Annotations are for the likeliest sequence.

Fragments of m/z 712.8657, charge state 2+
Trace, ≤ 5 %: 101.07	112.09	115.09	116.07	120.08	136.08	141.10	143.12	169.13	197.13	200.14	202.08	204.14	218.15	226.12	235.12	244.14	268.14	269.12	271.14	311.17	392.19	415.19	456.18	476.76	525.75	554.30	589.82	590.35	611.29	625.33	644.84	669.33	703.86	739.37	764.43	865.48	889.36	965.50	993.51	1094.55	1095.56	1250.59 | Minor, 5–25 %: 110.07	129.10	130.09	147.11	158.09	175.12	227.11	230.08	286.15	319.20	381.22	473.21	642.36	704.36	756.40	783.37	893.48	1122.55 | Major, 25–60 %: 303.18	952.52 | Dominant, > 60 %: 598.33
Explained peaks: 175.12 [y1 +R]; 303.18 [y2 +Q]; 642.36 [y5 +PLE]; 756.40 [y6 +N]; 952.52 [y8 +PV]; 476.76 [y8(2+)]; 598.33 [y10(2+) +SR]; 230.08 [b2 +(+57.02)-GD]; 473.21 [b4 +SR]; 669.33 [b6 +PV]; 783.37 [b7 +N]; 392.19 [b7(2+)]; 993.51 [b9 +PL]; 1122.55 [b10 +E]; 158.09 [y1-17]; 286.15 [y2-17]; 415.19 [y3-17]; 625.33 [y5-17]; 739.37 [y6-17]; 589.82 [y10-17(2+)]; 456.18 [b4-17]; 202.08 [a2]; 1094.55 [a10]; 703.86 [prec-18(2+)]; 704.36 [prec-17(2+)]; 169.13 [PV-28 internal]; 197.13 [PV internal]; 244.14 [SR internal]; 311.17 [PVN internal]; 101.07 [immonium Q]; 112.09 [immonium R-17]; 1095.56 [a10 M+1]
First choice: (+57.02)-GDSRPVNPLEQR
Assignment confidence: 0.65
Alternatives: GD(+57.02)SRPVNPLEQR, 0.05
The peaks do not settle the modification site.
Neutral mass: 1423.717 Da

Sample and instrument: Taxonomy: Escherichia coli. The proteins had been digested by trypsin. Mass spectrometer: Q Exactive. Fragmentation method: HCD.